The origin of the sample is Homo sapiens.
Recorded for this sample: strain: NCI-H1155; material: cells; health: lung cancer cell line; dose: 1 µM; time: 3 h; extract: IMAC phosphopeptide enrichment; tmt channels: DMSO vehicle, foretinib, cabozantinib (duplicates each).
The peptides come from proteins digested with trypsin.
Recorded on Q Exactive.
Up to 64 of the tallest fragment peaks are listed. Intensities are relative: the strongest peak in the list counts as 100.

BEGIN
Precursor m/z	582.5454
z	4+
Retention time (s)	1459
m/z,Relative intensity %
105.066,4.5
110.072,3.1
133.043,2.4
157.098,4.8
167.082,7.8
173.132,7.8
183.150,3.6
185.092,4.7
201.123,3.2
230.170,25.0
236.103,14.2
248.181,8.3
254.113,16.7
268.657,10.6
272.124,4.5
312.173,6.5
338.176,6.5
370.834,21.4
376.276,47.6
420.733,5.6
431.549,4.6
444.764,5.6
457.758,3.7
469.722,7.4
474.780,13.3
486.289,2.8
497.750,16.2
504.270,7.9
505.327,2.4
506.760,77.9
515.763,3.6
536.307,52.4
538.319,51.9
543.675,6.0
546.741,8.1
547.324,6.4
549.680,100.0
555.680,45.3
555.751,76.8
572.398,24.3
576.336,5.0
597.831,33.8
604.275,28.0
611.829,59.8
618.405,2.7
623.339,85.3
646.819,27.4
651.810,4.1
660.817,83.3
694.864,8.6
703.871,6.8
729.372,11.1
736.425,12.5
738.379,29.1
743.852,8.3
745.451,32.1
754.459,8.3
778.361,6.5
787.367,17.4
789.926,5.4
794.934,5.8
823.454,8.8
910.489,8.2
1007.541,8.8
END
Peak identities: {"376.276": "y(1) +K[TMT6plex]", "536.307": "y(2) +C[Carbamidomethyl]", "268.657": "y(2)++", "623.339": "y(3) +S", "312.173": "y(3)++", "736.425": "y(4) +L", "823.454": "y(5) +S", "910.489": "y(6) +S", "1007.541": "y(7) +P", "504.270": "y(7)++", "469.722": "b(5)++", "555.751": "b(7)++ +GD", "370.834": "b(7)+++", "604.275": "b(8)++ +P", "660.817": "b(9)++ +L", "420.733": "b(5)-H3PO4++", "506.760": "b(7)-H3PO4++", "546.741": "b(7)-H2O++", "611.829": "b(9)-H3PO4++", "651.810": "b(9)-H2O++", "703.871": "b(11)-H3PO4++", "743.852": "b(11)-H2O++", "787.367": "b(12)-H2O++", "157.098": "internal PS-CO", "167.082": "internal PS-H2O", "185.092": "internal PS", "201.123": "internal SL", "254.113": "internal PSS-H2O", "272.124": "internal PSS", "133.043": "imm C(cam)", "230.170": "intact tag"}
Peptide: [TMT6plex]-RNS[Phospho]RDGDPLPSSLSC[Carbamidomethyl]K[TMT6plex]
Estimated confidence: very high
Modifications: a TMT 6/10/11-plex tag on the N-terminus, phosphorylation on S3, carbamidomethylation on C15 and a TMT 6/10/11-plex tag on K16
Monoisotopic mass: 2326.1506 Da
Precursor error: +0.8 ppm
Backbone bonds with an ion: 10 of 15
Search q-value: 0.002
Protein match: Diphosphomevalonate decarboxylase (MVD, P53602)
Neutral mass: 2326.152 Da
Order not shown by the fragments: R1-D5, G6-D7